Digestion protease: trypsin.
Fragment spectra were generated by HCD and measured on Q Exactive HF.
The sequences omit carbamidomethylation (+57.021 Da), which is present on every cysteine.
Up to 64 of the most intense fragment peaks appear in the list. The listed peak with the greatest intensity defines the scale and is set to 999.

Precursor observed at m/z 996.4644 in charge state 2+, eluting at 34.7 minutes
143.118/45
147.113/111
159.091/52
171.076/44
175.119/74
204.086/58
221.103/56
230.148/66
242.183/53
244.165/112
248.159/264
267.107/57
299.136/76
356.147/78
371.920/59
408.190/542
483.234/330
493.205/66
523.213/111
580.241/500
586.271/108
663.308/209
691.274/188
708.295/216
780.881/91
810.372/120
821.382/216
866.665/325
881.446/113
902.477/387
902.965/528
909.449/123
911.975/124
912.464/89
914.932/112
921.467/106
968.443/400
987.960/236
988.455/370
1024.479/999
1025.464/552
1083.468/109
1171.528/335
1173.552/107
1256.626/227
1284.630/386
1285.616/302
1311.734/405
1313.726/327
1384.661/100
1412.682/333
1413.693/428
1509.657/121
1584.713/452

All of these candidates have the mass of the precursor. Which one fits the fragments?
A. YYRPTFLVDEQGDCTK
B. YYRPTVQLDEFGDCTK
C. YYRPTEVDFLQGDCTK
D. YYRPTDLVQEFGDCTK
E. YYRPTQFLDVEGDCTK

YYRPTEVDFLQGDCTK (C). Count of matched b and y ions: 11 for A, 9 for B, 19 for C, 11 for D and 9 for E.

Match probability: 0.99
Assignments: 147.11 = y1+; 230.15 = y2-H2O+; 248.16 = y2+; 299.14 = a2+; 408.19 = y3+; 483.23 = b3+; 523.21 = y4+; 580.24 = y5+; 586.27 = b9++; 691.27 = y6-NH3+; 708.30 = y6+; 810.37 = b6+; 821.38 = y7+; 881.45 = a7+; 909.45 = b7+; 914.93 = y15++; 968.44 = y8+; 987.96 = p-NH3++; 988.46 = p-NH3++ iso1; 1024.48 = b8+; 1083.47 = y9+; 1171.53 = b9+; 1256.63 = a10+; 1284.63 = b10+; 1412.68 = b11+; 1413.69 = b11+ iso1; 1584.71 = b13+